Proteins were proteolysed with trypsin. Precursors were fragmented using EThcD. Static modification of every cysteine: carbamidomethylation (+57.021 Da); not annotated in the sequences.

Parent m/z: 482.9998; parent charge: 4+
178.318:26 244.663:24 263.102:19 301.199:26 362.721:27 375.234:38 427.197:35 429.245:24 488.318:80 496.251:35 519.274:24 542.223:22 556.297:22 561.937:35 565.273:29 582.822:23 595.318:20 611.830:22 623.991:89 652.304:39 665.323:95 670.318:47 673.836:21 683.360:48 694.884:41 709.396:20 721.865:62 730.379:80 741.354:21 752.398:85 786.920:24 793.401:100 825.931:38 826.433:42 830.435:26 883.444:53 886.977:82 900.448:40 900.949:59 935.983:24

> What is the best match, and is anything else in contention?
FDFDKAVVKPNSYGDVK, 99%

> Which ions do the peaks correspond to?
* 263.10 = b2
* 427.20 = c3
* 496.25 = z9++
* 542.22 = c4
* 556.30 = y15+++
* 561.94 = b15+++
* 565.27 = z5
* 582.82 = c10++
* 595.32 = z11++
* 652.30 = z6
* 670.32 = c5
* 683.36 = c12++
* 694.88 = z13++
* 741.35 = c6
* 752.40 = z14++
* 793.40 = c14++
* 825.93 = z15++
* 826.43 = z15++ isotope
* 883.44 = z16++
* 900.45 = c16++
* 900.95 = c16++ isotope

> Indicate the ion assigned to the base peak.
m/z: 793.401 | Ion: c14++ | Description: the first 14 residues (FDFDKAVVKPNSYG), charge 2+

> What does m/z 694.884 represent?
Ion z13++ is the peak at m/z 694.884: the last 13 residues (KAVVKPNSYGDVK), charge 2+.

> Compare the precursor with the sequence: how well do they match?
Calculated m/z: 482.9993; error: +1.1 ppm.